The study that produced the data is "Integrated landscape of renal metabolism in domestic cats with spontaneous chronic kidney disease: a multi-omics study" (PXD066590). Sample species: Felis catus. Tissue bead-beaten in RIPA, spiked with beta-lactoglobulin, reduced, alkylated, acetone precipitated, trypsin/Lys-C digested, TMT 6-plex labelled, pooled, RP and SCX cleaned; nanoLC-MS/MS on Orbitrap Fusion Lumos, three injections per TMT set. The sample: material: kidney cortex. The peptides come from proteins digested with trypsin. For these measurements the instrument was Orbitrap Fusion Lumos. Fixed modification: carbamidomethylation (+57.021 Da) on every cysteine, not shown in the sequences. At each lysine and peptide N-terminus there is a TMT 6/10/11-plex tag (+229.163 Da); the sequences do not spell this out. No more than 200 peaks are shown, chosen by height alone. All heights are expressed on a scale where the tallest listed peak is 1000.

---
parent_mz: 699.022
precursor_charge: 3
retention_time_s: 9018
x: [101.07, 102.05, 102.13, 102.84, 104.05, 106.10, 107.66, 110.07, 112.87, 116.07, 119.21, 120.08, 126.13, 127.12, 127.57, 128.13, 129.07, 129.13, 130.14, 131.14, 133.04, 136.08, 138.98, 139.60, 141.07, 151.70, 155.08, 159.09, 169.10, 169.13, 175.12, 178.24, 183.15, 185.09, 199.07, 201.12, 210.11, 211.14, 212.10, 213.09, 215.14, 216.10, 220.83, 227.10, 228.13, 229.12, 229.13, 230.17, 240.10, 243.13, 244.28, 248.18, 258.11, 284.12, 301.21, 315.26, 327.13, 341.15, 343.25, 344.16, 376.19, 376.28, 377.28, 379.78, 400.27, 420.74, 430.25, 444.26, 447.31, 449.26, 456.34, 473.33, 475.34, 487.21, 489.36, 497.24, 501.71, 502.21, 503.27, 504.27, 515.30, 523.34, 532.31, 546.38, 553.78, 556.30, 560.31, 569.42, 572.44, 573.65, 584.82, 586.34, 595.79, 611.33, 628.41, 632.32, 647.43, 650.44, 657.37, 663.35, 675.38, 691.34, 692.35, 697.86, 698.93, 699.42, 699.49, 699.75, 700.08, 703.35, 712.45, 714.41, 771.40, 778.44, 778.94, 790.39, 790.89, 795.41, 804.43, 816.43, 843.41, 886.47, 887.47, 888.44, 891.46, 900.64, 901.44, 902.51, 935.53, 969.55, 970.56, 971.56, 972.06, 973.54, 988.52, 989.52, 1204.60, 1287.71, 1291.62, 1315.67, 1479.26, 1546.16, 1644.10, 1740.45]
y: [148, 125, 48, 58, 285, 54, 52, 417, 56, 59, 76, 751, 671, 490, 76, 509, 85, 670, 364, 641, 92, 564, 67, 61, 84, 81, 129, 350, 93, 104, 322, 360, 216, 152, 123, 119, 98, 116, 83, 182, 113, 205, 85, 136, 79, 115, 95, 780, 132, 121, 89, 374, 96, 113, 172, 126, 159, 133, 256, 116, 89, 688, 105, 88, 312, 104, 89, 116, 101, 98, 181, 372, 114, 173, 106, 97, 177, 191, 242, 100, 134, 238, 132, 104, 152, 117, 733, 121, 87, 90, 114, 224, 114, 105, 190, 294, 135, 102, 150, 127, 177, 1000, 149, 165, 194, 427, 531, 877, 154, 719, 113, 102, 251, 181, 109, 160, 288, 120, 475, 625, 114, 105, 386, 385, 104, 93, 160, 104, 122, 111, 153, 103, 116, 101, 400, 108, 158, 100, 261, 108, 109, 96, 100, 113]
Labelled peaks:
175.12	y1
503.27	y4
632.32	y5
703.35	y6
816.43	y7
887.47	y8
988.52	y9
1204.60	y11
1291.62	y12
301.21	b1
400.27	b2
560.31	b3
691.34	b4
804.43	b5
891.46	b6
229.13	y2-NH3
532.31	a3
663.35	a4
102.05	immonium E
104.05	immonium M
133.04	immonium C(cam)
159.09	immonium W
230.17	intact tag
126.13	reporter
127.12	reporter
128.13	reporter
129.13	reporter
130.14	reporter
131.14	reporter
504.27	y4 isotope
692.35	b4 isotope
989.52	y9 isotope
Potential peptides:
1. AVCMLSN(deam)TTAIAEAWAR, probability 40%